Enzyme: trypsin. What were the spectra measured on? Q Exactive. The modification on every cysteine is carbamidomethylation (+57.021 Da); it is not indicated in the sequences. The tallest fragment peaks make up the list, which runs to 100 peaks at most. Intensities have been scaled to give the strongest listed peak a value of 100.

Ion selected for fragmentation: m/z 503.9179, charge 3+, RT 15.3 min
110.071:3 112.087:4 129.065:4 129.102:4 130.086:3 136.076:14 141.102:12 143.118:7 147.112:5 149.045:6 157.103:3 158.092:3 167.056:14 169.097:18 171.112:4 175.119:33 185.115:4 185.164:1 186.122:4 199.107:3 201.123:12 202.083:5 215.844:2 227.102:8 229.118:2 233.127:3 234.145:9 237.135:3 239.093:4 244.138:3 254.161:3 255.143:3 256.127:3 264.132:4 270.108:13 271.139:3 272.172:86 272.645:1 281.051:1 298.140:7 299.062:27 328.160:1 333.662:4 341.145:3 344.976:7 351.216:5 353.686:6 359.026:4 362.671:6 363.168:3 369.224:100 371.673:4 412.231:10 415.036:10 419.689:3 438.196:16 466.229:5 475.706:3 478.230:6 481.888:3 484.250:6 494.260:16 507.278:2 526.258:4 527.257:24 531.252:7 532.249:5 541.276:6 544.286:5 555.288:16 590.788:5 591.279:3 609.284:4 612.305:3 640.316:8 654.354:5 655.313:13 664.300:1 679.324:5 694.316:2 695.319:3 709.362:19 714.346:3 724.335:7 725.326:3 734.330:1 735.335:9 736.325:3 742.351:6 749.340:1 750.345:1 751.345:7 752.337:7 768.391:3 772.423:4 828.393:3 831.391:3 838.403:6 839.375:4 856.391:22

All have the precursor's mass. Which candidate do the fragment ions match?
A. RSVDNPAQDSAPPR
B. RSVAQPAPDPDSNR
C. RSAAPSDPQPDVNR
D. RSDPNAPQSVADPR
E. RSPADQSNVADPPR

E, namely RSPADQSNVADPPR. A count of matched b and y ions gives 5 for A, 2 for B, 3 for C, 3 for D and 18 for E.

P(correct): 99%
Peak identities:
m/z 175.119: y1
m/z 272.172: y2
m/z 369.224: y3
m/z 185.115: y3++
m/z 484.250: y4
m/z 555.288: y5
m/z 654.354: y6
m/z 768.391: y7
m/z 244.138: b2
m/z 412.231: b4
m/z 527.257: b5
m/z 264.132: b5++
m/z 655.313: b6
m/z 328.160: b6++
m/z 742.351: b7
m/z 371.673: b7++
m/z 856.391: b8
m/z 478.230: b9++
m/z 158.092: y1-NH3
m/z 254.161: y2-H2O
m/z 255.143: y2-NH3
m/z 351.216: y3-H2O
m/z 838.403: y8-NH3
m/z 724.335: b7-H2O
m/z 725.326: b7-NH3
m/z 362.671: b7-H2O++
m/z 363.168: b7-NH3++
m/z 839.375: b8-NH3
m/z 419.689: b8-H2O++
m/z 828.393: a8
m/z 141.102: int. PA-CO
m/z 143.118: int. VA-CO
m/z 169.097: int. PA
m/z 171.112: int. VA
m/z 202.083: int. SN
m/z 256.127: int. SPA
m/z 112.087: R-NH3 immonium
Likely also present: TSRGEYGM[+15.9949]DPYSK [z=3] - y1 147.112, y2 234.145, y4 494.260, b5 531.252, y5 609.284, b6 694.316